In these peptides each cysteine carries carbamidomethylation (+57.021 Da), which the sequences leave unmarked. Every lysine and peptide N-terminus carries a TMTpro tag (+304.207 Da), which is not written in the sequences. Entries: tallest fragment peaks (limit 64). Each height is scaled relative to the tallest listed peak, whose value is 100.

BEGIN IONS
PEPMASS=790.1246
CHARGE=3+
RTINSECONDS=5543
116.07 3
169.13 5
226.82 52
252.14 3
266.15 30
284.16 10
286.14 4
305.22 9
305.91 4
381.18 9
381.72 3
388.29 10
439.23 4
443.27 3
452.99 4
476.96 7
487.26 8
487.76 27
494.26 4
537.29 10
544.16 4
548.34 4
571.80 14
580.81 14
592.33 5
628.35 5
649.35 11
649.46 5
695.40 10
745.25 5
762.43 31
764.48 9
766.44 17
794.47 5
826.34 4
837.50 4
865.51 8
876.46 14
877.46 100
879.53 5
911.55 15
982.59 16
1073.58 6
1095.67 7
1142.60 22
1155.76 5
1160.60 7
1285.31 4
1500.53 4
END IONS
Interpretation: DATGIDPVSLIAFDKVV, 99%
Modifications: only the fixed ones
Chemical formula: C96[13C]14H180N20[15N]4O32
Calculated monoisotopic mass: 2367.3547 Da
Error: -1.1 ppm
Share of listed intensity explained: 57%
Bond coverage: 11 of 16
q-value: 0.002
Specificity: one end was not made by the enzyme
Order not shown by the fragments: D1-T3, P7-V8, K15-V17
Annotation:
649.46 → y3
764.48 → y4
911.55 → y5
982.59 → y6
1095.67 → y7
548.34 → y7++
592.33 → b3
649.35 → b4
762.43 → b5
877.46 → b6
1073.58 → b8
1160.60 → b9
1142.60 → b9-H2O
266.15 → int PVS-H2O
284.16 → int PVS
286.14 → int GID
695.40 → int FDK
766.44 → int AFDK
794.47 → int FDKV
305.22 → intact tag

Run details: Cleaved with trypsin. The mass spectrometer was Orbitrap Fusion Lumos.